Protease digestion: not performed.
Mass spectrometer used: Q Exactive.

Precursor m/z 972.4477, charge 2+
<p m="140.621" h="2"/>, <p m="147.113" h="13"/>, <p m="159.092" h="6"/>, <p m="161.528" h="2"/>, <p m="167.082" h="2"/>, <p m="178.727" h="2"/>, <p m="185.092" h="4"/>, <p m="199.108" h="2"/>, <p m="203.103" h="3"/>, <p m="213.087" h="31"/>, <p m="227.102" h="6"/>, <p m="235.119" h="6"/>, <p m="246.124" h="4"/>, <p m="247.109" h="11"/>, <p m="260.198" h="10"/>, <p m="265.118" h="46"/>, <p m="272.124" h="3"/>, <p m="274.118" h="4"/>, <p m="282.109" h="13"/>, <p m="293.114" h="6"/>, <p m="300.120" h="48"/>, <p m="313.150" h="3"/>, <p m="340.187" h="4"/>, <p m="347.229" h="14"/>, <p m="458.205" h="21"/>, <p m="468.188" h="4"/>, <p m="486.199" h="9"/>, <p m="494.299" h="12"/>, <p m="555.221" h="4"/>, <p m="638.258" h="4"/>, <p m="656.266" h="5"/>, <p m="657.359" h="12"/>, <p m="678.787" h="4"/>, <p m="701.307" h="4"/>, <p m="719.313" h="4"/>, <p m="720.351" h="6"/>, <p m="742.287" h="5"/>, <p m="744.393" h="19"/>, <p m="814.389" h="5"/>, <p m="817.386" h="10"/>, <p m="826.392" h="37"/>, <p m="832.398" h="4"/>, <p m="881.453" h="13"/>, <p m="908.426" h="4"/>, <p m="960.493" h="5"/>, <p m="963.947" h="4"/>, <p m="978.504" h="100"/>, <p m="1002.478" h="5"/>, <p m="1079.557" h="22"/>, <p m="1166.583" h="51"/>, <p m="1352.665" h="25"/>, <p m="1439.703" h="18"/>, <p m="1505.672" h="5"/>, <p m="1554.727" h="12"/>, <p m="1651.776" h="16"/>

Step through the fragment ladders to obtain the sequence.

Precursor m/z 972.4477 at 2+ works out to 1942.881 Da neutral mass.

y series (read from the C-terminus; start 19.018, water plus a proton):
y1 147.113: +128.095 = K
y2 260.198: +113.085 = L/I
y3 347.229: +87.031 = S
y4 494.299: +147.070 = F
y5 657.359: +163.060 = Y
y6 744.393: +87.034 = S
y7 881.453: +137.060 = H
y8 978.504: +97.051 = P
y9 1079.557: +101.053 = T
y10 1166.583: +87.026 = S
y11 1352.665: +186.082 = W
y12 1439.703: +87.038 = S
y13 1554.727: +115.024 = D
y14 1651.776: +97.049 = P
From the last y ion up to MH+: 292.11 = possibly E + Y

These steps get as far as {292.11}PDSWSTPHSYFSLK, leaving the gaps open. I and L are not distinguished.

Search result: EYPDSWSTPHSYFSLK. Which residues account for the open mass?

292.11: EY, 292.106 by calculation
Whole peptide: calculated 1942.874 Da, measured 1942.881.

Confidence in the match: 99%
Peaks accounted for: y1 147.11, immonium W 159.09, int PD-CO 185.09, int TP 199.11, int PD 213.09, int PH 235.12, int SW-CO 246.12, y2 260.20, a2 265.12, int SW 274.12, int PDS-H2O 282.11, b2 293.11, int PDS 300.12, y3 347.23, int PDSW 486.20, y4 494.30, y5 657.36, int PHSYFS 719.31, y12²⁺ 720.35, y6 744.39, y14-H2O²⁺ 817.39, y14²⁺ 826.39, y7 881.45, y8-H2O 960.49, y8 978.50, y9 1079.56, y10 1166.58, y11 1352.67, y12 1439.70, y13 1554.73, y14 1651.78